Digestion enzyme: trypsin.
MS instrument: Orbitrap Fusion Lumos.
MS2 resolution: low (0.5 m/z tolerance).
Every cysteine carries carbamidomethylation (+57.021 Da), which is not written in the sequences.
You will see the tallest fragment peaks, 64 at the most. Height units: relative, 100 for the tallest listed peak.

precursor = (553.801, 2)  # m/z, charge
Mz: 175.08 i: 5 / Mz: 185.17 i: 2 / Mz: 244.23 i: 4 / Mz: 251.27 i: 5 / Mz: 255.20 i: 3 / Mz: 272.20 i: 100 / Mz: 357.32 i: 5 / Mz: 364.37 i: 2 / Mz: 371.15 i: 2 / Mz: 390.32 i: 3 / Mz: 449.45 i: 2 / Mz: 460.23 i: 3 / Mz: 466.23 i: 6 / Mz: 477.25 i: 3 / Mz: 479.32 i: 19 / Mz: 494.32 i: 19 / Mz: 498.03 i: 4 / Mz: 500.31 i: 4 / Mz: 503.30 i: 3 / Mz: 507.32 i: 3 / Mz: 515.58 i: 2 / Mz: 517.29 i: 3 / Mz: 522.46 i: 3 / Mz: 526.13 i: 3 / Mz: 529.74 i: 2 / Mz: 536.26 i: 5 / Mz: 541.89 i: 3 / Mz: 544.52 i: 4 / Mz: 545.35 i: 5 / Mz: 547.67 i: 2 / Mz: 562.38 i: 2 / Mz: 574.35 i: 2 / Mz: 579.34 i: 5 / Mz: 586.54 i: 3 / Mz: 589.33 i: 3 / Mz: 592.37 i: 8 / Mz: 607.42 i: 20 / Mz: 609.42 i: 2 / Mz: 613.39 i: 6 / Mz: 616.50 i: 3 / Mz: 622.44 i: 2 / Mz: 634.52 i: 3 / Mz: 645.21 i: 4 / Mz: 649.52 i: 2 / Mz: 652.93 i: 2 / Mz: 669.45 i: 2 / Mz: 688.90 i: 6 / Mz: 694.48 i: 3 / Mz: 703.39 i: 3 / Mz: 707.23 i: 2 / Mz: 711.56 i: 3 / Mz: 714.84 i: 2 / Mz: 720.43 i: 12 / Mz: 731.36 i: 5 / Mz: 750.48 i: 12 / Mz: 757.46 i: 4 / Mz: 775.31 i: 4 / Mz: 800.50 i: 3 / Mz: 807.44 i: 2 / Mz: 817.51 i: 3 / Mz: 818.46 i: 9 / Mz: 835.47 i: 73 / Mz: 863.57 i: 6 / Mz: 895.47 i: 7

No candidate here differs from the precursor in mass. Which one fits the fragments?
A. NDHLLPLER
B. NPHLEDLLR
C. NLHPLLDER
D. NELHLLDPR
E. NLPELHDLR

Option D. How many b and y ions does each candidate match? 2 for A, 3 for B, 3 for C, 12 for D and 2 for E.

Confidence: secure
Labelled peaks: y1 = 175.08, b2 = 244.23, y2-NH3 = 255.20, y2 = 272.20, b3 = 357.32, b4-NH3 = 477.25, b4 = 494.32, y4 = 500.31, b5-H2O = 589.33, b5 = 607.42, y5 = 613.39, b6-NH3 = 703.39, b6 = 720.43, y6 = 750.48, b7-H2O = 817.51, b7-NH3 = 818.46, b7 = 835.47, y7 = 863.57